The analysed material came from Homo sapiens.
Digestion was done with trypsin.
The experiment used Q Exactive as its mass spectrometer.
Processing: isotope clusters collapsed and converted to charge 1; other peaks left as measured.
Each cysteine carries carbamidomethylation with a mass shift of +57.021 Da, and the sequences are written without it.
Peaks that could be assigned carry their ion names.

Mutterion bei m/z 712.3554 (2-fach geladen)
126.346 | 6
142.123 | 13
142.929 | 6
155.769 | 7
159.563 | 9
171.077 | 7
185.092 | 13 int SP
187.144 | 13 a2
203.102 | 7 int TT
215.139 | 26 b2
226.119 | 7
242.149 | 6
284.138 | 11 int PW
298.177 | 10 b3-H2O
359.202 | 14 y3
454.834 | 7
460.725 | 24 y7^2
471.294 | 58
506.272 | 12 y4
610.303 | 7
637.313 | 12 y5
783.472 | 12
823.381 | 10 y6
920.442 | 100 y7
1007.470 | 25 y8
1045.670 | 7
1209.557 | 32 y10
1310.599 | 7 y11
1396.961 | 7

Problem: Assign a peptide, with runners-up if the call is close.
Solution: {"ITTTSPWMFPSR": "firm, 99%"}

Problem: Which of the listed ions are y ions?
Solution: y3, y4, y5, y6, y7, y8, y10 and y11.

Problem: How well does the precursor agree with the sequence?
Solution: Since the calculated m/z is 712.3556, the error works out to -0.2 ppm.

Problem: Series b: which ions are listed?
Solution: b2.

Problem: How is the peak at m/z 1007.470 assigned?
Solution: m/z 1007.470 is labelled y8, which refers to the last 8 residues (SPWMFPSR), charge 1+.